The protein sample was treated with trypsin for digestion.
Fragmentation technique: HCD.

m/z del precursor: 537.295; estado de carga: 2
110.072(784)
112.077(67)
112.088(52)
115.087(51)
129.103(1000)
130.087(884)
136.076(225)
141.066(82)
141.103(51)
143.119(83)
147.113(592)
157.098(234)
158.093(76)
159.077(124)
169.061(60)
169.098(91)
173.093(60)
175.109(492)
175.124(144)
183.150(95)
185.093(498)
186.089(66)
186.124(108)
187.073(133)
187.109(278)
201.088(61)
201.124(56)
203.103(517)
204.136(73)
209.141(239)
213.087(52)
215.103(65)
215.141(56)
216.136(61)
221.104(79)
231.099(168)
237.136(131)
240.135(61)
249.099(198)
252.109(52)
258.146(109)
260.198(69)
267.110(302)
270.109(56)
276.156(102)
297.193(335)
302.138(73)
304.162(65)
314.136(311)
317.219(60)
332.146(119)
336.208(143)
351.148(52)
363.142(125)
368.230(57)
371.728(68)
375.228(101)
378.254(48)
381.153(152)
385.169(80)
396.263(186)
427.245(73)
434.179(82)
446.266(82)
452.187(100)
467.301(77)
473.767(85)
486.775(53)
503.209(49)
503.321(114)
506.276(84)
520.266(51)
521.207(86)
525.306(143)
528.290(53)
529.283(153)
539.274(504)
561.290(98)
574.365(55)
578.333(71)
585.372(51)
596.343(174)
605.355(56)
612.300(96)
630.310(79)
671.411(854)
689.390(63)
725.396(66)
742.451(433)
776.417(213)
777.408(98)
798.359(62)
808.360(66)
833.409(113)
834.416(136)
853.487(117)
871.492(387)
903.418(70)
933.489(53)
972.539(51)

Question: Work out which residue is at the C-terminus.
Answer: Residue: lysine (K).

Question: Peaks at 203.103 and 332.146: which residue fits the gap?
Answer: The gap is 129.043, which matches glutamate (E), residue mass 129.043.

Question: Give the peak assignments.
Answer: 129.103 is y1-H2O | 130.087 is y1-NH3 | 147.113 is y1 | 175.109 is a2 | 185.093 is b2-H2O | 203.103 is b2 | 240.135 is internal-APA | 258.146 is y2-H2O | 276.156 is y2 | 297.193 is internal-PAK | 302.138 is internal-TEA | 314.136 is b3-H2O | 332.146 is b3 | 336.208 is y6++ | 368.230 is internal-APAK | 371.728 is y7++ | 375.228 is y3 | 385.169 is b4-H2O | 396.263 is internal-PAKV | 427.245 is y8-H2O++ | 486.775 is y9++ | 503.321 is y4 | 525.306 is internal-PAKVE | 528.290 is prec-H2O++ | 671.411 is y6 | 742.451 is y7 | 853.487 is y8-H2O | 871.492 is y8 | 972.539 is y9

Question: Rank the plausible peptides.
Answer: TTEAPAKVEK
ID confidence: confident

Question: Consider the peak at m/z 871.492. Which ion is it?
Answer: Ion: y8. m/z: 871.492. Corresponds to the last 8 residues (EAPAKVEK), charge 1+.

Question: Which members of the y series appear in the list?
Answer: y1, y2, y3, y4, y6, y7, y8 and y9.

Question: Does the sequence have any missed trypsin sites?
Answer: 1 in total, after K7.

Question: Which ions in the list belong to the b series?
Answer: b2 and b3.